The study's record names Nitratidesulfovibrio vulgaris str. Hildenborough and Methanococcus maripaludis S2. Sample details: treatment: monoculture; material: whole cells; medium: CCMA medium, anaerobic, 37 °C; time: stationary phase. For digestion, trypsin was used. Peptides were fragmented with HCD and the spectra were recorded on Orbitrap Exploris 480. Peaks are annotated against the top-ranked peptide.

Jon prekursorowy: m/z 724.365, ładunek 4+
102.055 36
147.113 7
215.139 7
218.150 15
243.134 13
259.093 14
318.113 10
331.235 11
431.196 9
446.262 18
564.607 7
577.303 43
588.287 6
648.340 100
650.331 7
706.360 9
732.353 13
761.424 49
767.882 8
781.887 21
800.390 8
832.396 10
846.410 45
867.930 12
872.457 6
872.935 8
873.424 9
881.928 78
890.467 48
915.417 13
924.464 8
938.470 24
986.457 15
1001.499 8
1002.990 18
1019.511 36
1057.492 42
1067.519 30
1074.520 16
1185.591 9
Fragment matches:
| m/z | ion |
|---|---|
| 147.113 | y1 +K |
| 218.150 | y2 +A |
| 331.235 | y3 +I |
| 446.262 | y4 +D |
| 577.303 | y5 +M |
| 648.340 | y6 +A |
| 761.424 | y7 +I |
| 890.467 | y8 +E |
| 1019.511 | y9 +E |
| 800.390 | b8 |
| 915.417 | b9 +D |
| 986.457 | b10 +A |
| 1057.492 | b11 +A |
| 1185.591 | b12 +K |
| 732.353 | b14²⁺ +MF |
| 781.887 | b15²⁺ +V |
| 846.410 | b16²⁺ +E |
| 564.607 | b16³⁺ |
| 881.928 | b17²⁺ +A |
| 588.287 | b17³⁺ |
| 938.470 | b18²⁺ +L |
| 1002.990 | b19²⁺ +E |
| 1067.519 | b20²⁺ +E |
| 872.457 | y8-H2O |
| 1001.499 | y9-H2O |
| 215.139 | internal LE-CO |
| 243.134 | internal LE |
| 259.093 | internal EE |
| 318.113 | internal AMD |
| 431.196 | internal IAMD |
| 102.055 | Imm-E |
Match: AGAERVSEDAAKMFVEALEEIAMDIAK, probability 0.99
PTMs: none
Formula: C124H204N32O43S2
Matched intensity: 90%
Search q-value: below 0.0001